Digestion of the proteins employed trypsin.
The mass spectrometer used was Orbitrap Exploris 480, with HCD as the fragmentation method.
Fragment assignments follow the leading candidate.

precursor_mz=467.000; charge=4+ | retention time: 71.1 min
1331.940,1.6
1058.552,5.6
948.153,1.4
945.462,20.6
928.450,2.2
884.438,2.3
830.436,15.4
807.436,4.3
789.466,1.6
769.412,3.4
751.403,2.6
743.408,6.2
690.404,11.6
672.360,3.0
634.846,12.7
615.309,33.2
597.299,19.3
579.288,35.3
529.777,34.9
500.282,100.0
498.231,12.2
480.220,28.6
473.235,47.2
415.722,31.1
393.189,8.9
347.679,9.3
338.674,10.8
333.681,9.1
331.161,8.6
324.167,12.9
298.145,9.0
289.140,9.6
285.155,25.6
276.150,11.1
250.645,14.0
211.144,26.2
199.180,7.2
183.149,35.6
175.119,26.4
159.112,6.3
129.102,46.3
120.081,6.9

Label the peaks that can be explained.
[(159.112, "a2"), (175.119, "y1"), (183.149, "PL-CO internal"), (211.144, "PL internal"), (250.645, "y4(2+)"), (324.167, "b3"), (331.161, "N(+0.98)SK internal"), (338.674, "b7-H2O(2+)"), (347.679, "b7(2+)"), (393.189, "b4-H2O"), (415.722, "y7(2+)"), (473.235, "y8(2+)"), (480.220, "b5-H2O"), (498.231, "b5"), (500.282, "y4"), (529.777, "y9(2+)"), (579.288, "b6-H2O"), (597.299, "b6"), (615.309, "y5"), (634.846, "y11(2+)"), (743.408, "y6"), (807.436, "b8"), (830.436, "y7"), (945.462, "y8"), (1058.552, "y9")]

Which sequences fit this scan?
  SVHSSVPLLN(+0.98)SKDPIDR, 99%

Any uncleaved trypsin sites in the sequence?
1, on the C-terminal side of K12.

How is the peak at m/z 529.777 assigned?
m/z 529.777 is y9(2+): the last 9 residues (LNSKDPIDR), charge 2+.

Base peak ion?
m/z 500.282: y4, the last 4 residues (PIDR), charge 1+.

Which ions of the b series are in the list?
b3, b5, b6, b7 and b8.